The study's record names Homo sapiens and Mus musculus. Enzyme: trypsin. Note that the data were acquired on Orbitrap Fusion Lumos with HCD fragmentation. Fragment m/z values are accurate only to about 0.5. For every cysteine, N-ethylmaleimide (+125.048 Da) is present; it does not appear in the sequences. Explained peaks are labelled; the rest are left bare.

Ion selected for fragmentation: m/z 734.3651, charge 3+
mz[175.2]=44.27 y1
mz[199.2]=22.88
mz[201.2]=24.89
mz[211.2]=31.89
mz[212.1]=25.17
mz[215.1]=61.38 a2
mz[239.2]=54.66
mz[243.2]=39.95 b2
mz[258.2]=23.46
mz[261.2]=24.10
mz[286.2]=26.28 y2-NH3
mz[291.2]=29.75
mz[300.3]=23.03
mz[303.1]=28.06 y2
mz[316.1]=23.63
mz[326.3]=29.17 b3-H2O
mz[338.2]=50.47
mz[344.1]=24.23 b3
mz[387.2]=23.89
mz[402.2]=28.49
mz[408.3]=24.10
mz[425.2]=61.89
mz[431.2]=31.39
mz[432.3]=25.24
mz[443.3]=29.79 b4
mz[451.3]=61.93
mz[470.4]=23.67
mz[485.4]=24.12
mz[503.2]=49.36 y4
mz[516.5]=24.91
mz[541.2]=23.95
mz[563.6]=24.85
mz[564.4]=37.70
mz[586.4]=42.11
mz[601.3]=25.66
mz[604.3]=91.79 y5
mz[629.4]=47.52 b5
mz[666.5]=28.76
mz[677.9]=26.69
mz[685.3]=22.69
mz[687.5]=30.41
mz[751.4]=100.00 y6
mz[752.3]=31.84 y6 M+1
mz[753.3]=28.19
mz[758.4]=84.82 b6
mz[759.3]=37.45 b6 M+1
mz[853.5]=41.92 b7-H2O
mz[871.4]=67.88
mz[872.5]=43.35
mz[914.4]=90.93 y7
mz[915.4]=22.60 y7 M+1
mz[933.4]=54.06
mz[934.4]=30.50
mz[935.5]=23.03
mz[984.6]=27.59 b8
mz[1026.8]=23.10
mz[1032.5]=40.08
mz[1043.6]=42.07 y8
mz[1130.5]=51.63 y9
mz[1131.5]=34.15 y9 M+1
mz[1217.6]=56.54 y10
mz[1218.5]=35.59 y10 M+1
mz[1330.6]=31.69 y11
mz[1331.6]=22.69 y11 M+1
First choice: (+42.01)-TVTVWELISSEYFTAEQR
Confidence: leaning
Observed mass: 2200.073 Da